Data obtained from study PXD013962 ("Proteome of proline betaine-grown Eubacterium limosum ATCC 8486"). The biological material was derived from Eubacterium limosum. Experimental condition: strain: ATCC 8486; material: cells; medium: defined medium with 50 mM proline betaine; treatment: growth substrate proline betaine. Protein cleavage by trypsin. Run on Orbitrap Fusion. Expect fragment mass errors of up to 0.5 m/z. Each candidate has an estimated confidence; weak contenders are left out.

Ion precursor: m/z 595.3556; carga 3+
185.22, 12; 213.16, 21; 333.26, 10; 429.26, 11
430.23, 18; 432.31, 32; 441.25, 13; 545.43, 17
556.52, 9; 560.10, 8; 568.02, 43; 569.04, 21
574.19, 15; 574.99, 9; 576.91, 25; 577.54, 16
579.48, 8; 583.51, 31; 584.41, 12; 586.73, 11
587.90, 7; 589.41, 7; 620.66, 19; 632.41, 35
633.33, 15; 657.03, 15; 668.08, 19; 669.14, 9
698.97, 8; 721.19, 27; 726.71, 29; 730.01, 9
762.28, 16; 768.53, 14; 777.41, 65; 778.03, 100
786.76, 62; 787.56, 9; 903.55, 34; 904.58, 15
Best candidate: VILGAVNTLGTLSIVADK
Assignment confidence: 90%
Also possible: nothing close
Mods: none
Elemental formula: C80H142N20O25
Mass error: -0.3 ppm
Explained intensity: 54%
Bonds covered: 9 of 17
Measured neutral mass: 1783.045 Da
Order not fixed by the main ion series: V1-I2, G4-T8, G10-L12, D17-K18
Labelled peaks: 185.22 [a2] | 213.16 [b2] | 333.26 [y3] | 432.31 [y4] | 441.25 [b9^2] | 545.43 [y5] | 568.02 [b12-H2O^2] | 576.91 [b12^2] | 589.41 [parent-H2O^3] | 620.66 [b13^2] | 632.41 [y6] | 633.33 [y6 M+1] | 657.03 [y13-H2O^2] | 668.08 [b14-H2O^2] | 726.71 [b15^2] | 730.01 [y15^2] | 762.28 [b16^2] | 768.53 [b8] | 786.76 [y16^2] | 903.55 [y9] | 904.58 [y9 M+1]